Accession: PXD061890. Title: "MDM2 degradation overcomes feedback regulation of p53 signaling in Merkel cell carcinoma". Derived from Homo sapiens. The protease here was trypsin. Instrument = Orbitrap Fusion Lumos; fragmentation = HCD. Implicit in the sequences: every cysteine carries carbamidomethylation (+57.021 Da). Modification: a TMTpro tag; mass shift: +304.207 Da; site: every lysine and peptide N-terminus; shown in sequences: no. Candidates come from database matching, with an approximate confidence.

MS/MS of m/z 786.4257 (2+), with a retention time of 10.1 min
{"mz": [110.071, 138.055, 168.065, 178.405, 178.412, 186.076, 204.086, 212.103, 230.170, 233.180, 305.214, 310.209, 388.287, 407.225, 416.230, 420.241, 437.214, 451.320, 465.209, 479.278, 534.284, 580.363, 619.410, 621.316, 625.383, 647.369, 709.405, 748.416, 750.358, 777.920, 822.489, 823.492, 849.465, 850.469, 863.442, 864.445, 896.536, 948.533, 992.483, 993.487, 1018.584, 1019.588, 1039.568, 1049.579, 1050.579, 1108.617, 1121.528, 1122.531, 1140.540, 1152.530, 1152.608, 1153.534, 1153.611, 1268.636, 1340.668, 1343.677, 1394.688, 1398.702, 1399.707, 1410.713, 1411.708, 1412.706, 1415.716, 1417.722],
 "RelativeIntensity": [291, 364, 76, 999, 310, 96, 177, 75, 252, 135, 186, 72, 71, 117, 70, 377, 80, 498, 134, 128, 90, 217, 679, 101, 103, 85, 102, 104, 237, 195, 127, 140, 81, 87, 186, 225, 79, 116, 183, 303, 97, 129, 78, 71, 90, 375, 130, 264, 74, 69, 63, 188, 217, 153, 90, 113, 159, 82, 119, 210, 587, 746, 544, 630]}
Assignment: DNSELEEK (near certain)
PTMs: only the fixed ones
Elemental formula: C54[13C]14H112N12[15N]4O25
Precursor error: +2.1 ppm
Bond coverage: 7 of 7
Organism: Homo sapiens
Observed mass: 1570.837 Da
Annotation:
451.320: y1+
580.363: y2+
709.405: y3+
822.489: y4+
1152.608: y7+
420.241: b1+
534.284: b2+
621.316: b3+
750.358: b4+
863.442: b5+
992.483: b6+
1121.528: b7+
305.214: intact tag